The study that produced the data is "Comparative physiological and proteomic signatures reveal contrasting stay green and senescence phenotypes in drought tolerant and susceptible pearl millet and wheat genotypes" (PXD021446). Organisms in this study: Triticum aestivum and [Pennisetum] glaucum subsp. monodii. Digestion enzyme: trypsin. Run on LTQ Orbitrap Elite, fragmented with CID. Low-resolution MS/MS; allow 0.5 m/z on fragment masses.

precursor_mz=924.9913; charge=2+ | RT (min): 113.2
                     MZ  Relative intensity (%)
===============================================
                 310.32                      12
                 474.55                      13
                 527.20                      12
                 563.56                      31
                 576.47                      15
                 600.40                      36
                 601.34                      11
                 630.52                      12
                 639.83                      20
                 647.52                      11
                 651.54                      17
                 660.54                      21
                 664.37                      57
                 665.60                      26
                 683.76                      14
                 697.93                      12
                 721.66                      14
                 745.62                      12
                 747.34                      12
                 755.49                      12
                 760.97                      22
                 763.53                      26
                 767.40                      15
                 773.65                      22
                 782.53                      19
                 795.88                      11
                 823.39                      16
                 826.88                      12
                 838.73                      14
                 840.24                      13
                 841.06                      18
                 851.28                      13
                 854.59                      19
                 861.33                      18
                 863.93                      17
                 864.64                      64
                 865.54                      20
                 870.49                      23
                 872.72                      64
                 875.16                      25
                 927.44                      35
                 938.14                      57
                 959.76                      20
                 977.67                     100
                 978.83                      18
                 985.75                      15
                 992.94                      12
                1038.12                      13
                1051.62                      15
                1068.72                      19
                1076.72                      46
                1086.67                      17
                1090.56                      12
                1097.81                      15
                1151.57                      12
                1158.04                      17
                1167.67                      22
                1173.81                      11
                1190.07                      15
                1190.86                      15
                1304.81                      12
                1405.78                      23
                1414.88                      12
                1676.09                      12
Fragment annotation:
563.56,y4
664.37,y5
763.53,y6
864.64,y7
977.67,y8
1076.72,y9
1190.07,y10
1304.81,y11
1405.78,y12
660.54,b7
773.65,b8
872.72,b9
985.75,b10
1086.67,b11
1414.88,b14
647.52,y5-17
959.76,y8-18
755.49,b8-18
854.59,b9-18
1068.72,b11-18
1167.67,b12-18
745.62,y6-18 or a8
865.54,y7 13C
978.83,y8 13C
Peptide call: DGVTATDLVLTVTQM[Oxidation]LR - 99%
Mods: oxidation on M15 | Molecular formula: C78H137N21O28S | Explained intensity: 50% | Bond coverage: 10 of 16